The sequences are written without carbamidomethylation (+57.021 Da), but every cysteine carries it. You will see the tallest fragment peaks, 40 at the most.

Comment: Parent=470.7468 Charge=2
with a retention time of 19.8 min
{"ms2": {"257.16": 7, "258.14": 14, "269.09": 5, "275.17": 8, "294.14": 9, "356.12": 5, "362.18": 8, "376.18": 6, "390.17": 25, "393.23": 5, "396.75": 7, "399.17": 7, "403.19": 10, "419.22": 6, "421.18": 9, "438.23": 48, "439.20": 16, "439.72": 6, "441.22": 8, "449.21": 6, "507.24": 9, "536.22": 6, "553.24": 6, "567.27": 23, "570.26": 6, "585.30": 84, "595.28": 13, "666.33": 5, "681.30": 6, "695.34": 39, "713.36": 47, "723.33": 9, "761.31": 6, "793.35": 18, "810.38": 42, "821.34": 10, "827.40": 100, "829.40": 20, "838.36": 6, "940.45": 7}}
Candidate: INQFYQK, probability 99%
Mods: none | Monoisotopic mass: 939.4814 Da | Precursor mass error: -2.5 ppm | Intensity explained: 58% | Bond coverage: 5 of 6 | Peptide ends: one end was not made by the enzyme | Order taken from the database: Q6-K7
Labelled peaks:
| m/z | ion |
|---|---|
| 258.14 | y2-NH3 |
| 275.17 | y2 |
| 390.17 | internal-NQF |
| 438.23 | y3 |
| 439.20 | internal-QFY |
| 553.24 | internal-NQFY |
| 585.30 | y4 |
| 666.33 | b5 |
| 713.36 | y5 |
| 810.38 | y6-NH3 |
| 827.40 | y6 |

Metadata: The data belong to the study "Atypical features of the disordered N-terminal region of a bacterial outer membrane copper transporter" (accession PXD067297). Species of origin: Caulobacter vibrioides NA1000. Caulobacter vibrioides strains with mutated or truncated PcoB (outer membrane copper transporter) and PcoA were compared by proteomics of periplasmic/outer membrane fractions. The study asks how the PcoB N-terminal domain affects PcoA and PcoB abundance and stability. Sample details: strain: NA1000; medium: PYE. The digesting enzyme was trypsin. Tandem mass spectra were obtained on timsTOF Pro.